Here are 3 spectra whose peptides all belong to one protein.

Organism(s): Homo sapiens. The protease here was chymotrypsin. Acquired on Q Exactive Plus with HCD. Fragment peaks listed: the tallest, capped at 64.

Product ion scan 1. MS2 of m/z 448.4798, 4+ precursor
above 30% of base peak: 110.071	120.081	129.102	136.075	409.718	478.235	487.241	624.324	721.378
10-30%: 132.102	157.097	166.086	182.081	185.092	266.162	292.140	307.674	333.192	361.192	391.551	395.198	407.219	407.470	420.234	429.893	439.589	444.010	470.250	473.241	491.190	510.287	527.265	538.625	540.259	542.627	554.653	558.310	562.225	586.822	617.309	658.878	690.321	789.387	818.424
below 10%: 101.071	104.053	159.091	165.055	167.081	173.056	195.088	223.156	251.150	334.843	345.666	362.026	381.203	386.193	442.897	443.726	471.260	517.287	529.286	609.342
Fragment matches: 333.192 y2 +KW; 470.250 y3 +H; 527.265 y4 +G; 624.324 y5 +P; 721.378 y6 +P; 361.192 y6^2; 818.424 y7 +P; 409.718 y7^2; 334.843 y9^3 +PS; 491.190 b4; 562.225 b5 +A; 690.321 b6 +K; 345.666 b6^2; 789.387 b7 +V; 395.198 b7^2; 443.726 b8^2 +P; 487.241 b9^2 +S; 386.193 b7-18^2; 478.235 b9-18^2; 157.097 int. PS-28; 167.081 int. PS-18; 185.092 int. PS; 195.088 int. GH; 266.162 int. HK; 292.140 int. PGH; 420.234 int. PGHK; 517.287 int. PPGHK; 110.071 immonium H; 159.091 immonium W
Peptide matches:
* C[Carbamidomethyl]SKDAKVPSPPPGHKW - near certain

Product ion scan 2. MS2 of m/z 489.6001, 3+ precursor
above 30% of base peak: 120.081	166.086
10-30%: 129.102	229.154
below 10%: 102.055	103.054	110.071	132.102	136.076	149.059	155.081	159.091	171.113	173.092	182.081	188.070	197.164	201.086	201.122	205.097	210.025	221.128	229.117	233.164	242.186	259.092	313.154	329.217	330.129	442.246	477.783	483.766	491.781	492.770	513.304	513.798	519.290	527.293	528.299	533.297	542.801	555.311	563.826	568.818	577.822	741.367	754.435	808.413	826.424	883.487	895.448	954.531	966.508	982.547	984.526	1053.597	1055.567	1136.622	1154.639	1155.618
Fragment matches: 166.086 y1 +F; 313.154 y2 +F; 242.186 b2 +KL; 329.217 b3 +S; 883.487 b8; 442.246 b8^2; 982.547 b9 +V; 491.781 b9^2; 1053.597 b10 +A; 1154.639 b11 +T; 577.822 b11^2; 1136.622 b11-18; 568.818 b11-18^2; 155.081 int. AT-18; 171.113 int. VA; 173.092 int. AT; 201.086 int. AE; 201.122 int. LS; 229.117 int. EV; 259.092 int. EE; 330.129 int. AEE; 102.055 immonium E; 120.081 immonium F
Peptide matches:
* KLSPKAEEVATFF - near certain

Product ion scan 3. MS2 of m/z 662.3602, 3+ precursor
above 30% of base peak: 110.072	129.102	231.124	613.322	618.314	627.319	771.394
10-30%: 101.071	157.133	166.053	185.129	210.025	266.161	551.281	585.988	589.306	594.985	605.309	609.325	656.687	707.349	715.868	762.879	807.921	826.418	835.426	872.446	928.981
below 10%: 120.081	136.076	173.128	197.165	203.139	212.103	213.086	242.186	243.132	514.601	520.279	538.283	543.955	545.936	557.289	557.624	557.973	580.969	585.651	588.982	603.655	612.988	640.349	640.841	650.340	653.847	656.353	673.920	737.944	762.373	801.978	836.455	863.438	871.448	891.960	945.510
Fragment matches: 203.139 y2 +AL; 807.921 y14^2; 872.446 y15^2 +E; 928.981 y16^2 +L; 242.186 b2 +KL; 650.340 b11^2; 707.349 b12^2 +N; 771.394 b13^2 +K; 835.426 b14^2 +Q; 891.960 b15^2 +I; 185.129 y2-18; 863.438 y15-18^2; 762.879 b13-17^2; 826.418 b14-18^2; 656.353 p-18^3; 656.687 p-17^3; 101.071 immonium Q
Peptide matches:
* KLEVQATDREENKQIAL - near certain

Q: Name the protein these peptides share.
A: DNA topoisomerase 1 (TOP1, P11387).

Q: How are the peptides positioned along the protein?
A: KLSPKAEEVATFF (248-260), CSKDAKVPSPPPGHKW (386-401), KLEVQATDREENKQIAL (700-716).

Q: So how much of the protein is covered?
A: The peptides include 46 of the 765 residues of the protein (6%).